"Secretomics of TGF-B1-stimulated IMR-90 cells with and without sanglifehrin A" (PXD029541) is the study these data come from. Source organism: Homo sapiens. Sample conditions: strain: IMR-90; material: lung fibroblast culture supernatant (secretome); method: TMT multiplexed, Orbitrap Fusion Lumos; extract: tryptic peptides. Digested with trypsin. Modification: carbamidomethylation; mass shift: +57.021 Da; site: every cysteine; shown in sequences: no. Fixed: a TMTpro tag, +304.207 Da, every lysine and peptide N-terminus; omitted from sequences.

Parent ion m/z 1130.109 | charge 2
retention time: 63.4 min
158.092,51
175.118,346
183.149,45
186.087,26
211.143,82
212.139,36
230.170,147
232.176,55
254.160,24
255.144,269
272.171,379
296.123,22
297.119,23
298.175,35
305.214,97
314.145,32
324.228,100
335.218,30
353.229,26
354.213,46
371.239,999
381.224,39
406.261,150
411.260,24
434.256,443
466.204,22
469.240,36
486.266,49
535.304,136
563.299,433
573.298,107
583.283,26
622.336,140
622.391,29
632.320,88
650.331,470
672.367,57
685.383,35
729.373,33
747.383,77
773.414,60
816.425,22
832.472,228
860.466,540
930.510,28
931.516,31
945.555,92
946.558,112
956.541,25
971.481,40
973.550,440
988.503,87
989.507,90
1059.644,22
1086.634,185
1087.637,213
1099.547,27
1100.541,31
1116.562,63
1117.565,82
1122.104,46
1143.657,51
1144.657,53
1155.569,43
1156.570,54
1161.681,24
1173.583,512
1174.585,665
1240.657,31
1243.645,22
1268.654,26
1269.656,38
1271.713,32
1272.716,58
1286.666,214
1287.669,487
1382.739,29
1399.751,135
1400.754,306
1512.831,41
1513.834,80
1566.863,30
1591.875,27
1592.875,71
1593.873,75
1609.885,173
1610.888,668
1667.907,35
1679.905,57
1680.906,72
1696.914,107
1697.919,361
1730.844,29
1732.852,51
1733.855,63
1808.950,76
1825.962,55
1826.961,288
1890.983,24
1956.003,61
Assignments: 175.118: y1+ +R, 272.171: y2+ +P, 371.239: y3+ +V, 486.266: y4+ +D, 573.298: y5+ +S, 672.367: y6+ +V, 773.414: y7+ +T, 988.503: y9+ +QS, 1116.562: y10+ +Q, 1173.583: y11+ +G, 1286.666: y12+ +I, 1512.831: y14+ +LL, 1609.885: y15+ +P, 1696.914: y16+ +S, 1825.962: y17+ +E, 434.256: b1+ +E, 563.299: b2+ +E, 650.331: b3+ +S, 747.383: b4+ +P, 860.466: b5+ +L, 973.550: b6+ +L, 1086.634: b7+ +I, 1143.657: b8+ +G, 1271.713: b9+ +Q, 158.092: y1-NH3+, 254.160: y2-H2O+, 255.144: y2-NH3+, 353.229: y3-H2O+, 354.213: y3-NH3+, 469.240: y4-NH3+, 971.481: y9-NH3+, 1155.569: y11-H2O+, 1268.654: y12-H2O+, 1591.875: y15-H2O+, 1679.905: y16-NH3+, 1808.950: y17-NH3+, 632.320: b3-H2O+, 729.373: b4-H2O+, 1382.739: b10-NH3+, 406.261: a1+, 535.304: a2+, 622.336: a3+, 832.472: a5+, 945.555: a6+, 183.149: int(PL-CO), 186.087: int(GQ), 211.143: int(PL), 298.175: int(SPL), 314.145: int(GQQ), 324.228: int(PLL), 411.260: int(SPLL), 622.391: int(PLLIGQ), 305.214: cleaved tag, 989.507: y9+ 13C, 1087.637: b7+ 13C, 1117.565: y10+ 13C, 1144.657: b8+ 13C, 1156.570: y11-H2O+ 13C, 1174.585: y11+ 13C, 1269.656: y12-H2O+ 13C, 1680.906: y16-NH3+ 13C
Assignment: EESPLLIGQQSTVSDVPR - 99%
Modifications: only the fixed ones; Bond coverage: 16 of 17; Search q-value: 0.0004; From protein: Fibronectin (FN1, P02751); Observed mass: 2258.203 Da